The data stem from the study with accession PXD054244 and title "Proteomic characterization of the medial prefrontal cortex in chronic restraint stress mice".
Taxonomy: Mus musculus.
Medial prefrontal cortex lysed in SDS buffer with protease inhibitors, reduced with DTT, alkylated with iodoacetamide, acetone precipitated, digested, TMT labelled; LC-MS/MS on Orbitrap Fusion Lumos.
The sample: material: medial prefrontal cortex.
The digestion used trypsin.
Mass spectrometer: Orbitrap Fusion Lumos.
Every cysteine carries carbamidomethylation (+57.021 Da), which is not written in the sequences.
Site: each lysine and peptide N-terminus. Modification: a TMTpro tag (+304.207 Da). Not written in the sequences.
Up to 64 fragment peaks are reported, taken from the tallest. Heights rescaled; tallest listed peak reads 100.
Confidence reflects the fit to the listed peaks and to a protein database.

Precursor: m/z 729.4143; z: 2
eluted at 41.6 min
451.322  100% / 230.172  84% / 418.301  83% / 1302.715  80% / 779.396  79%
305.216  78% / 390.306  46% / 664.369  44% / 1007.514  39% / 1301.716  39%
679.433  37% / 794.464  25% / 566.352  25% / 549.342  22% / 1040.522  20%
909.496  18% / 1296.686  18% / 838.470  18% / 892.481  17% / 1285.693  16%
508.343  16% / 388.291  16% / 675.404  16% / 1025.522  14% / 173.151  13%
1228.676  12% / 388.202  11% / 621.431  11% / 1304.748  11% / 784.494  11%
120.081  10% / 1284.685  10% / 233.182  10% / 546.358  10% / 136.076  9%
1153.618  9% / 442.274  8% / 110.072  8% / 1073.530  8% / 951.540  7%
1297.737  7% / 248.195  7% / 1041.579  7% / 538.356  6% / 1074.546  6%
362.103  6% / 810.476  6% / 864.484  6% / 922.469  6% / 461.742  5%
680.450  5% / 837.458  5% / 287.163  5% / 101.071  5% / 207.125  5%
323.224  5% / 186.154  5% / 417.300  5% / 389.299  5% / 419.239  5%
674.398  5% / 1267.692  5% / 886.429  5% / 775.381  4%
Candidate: LMDDLDK
Confidence: 99%
Runners-up: none found
Mods: only the fixed ones | Molecular formula: C51[13C]14H110N10[15N]4O20S | Calculated monoisotopic mass: 1456.8093 Da | Error: +3.3 ppm | Bonds covered: 6 of 6 | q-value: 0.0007 | Order not fixed by the main ion series: none
Interpreted peaks: y_1 451.322 | b_1 418.301 | b_4 779.396 | whole tag 305.216 | a_1 390.306 | b_3 664.369 | b_6 1007.514 | y_3 679.433 | y_4 794.464 | y_2 566.352 | b_2 549.342 | y_6 1040.522 | y_5 909.496 | b_5 892.481 | MDD internal 362.103 | a_5 864.484